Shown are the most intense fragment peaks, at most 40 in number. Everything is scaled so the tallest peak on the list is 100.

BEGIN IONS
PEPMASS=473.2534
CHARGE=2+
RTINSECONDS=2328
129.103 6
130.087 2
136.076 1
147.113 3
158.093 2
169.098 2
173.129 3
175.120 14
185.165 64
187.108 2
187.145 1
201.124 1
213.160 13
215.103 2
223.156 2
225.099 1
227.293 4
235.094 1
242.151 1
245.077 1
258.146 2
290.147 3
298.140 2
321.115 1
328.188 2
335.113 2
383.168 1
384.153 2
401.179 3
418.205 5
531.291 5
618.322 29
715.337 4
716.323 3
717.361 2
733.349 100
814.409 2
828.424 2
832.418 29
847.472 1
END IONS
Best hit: IVDSIQDR
Match confidence: 99%
Also possible: n/a
Elemental formula: C39H68N12O15; Calculated monoisotopic mass: 944.4927 Da; Precursor neutral mass: 944.492 Da; Stretches of unproven order: none
Ion assignments: 733.349 y(6); 185.165 a(2); 618.322 y(5); 832.418 y(7); 175.120 y(1); 213.160 b(2); 418.205 y(3); 531.291 y(4); 715.337 y(6)-H2O; 173.129 SI-CO internal; 290.147 y(2); 401.179 y(3)-NH3; 716.323 y(6)-NH3; 187.108 VD-CO internal; 215.103 VD internal; 158.093 y(1)-NH3; 328.188 b(3); 814.409 y(7)-H2O; 201.124 SI internal; 242.151 IQ internal

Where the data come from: The sample under study is from Arabidopsis thaliana. Experimental condition: strain: Col-0; material: seedlings, 7-day-old; extract: streptavidin pull-down of biotinylated proteins, on-bead trypsin digest. The digest was prepared with trypsin. Instrument used: Orbitrap Exploris 480. Fragmentation used: HCD.